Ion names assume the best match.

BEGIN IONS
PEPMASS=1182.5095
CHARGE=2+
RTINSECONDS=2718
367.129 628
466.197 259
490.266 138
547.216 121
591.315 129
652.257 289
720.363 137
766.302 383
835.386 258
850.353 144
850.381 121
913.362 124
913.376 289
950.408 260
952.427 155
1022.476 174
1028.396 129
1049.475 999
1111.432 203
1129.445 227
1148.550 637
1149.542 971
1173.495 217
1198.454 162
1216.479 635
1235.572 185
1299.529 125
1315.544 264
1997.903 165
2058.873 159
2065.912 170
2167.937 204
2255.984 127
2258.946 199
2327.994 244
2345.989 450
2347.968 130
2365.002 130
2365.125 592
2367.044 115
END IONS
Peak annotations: y3 (367.129), y4 (466.197), y6 (652.257), y7 (766.302), y8 (913.376), y9 (1028.396), y10 (1129.445), y11 (1216.479), y12 (1315.544), b5 (490.266), b6 (591.315), b7 (720.363), b8 (835.386), b9 (950.408), b10 (1049.475), b11 (1148.550), b12 (1235.572), b19 (1997.903), b21 (2258.946), y10-18 (1111.432), y11-18 (1198.454), prec-18(2+) (1173.495)
Call: GVLGYTEDDVVSTDFNGEVC[Carbamidomethyl]TS
Posterior probability: 0.99
Modified residues: carbamidomethylation on C20; Calculated mass: 2363.0111 Da; Bond coverage: 15 of 21; Protein match: Glyceraldehyde-3-phosphate dehydrogenase A (gapA, P0A9B4); Residues: 270-291; Taxon: Escherichia coli; Precursor neutral mass: 2363.004 Da; Specificity: one end was not made by the enzyme; Residues the ladder does not order: G1-Y5, G17-E18, C20-T21

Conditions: Organisms in this study: Saccharomyces cerevisiae and Escherichia coli str. K-12 substr. W3110. Sample conditions: extract: newly synthesised protein eluate (amino acid-blocked streptavidin beads). Digestion protease: trypsin. Instrument | Bruker Daltonics timsTOF series.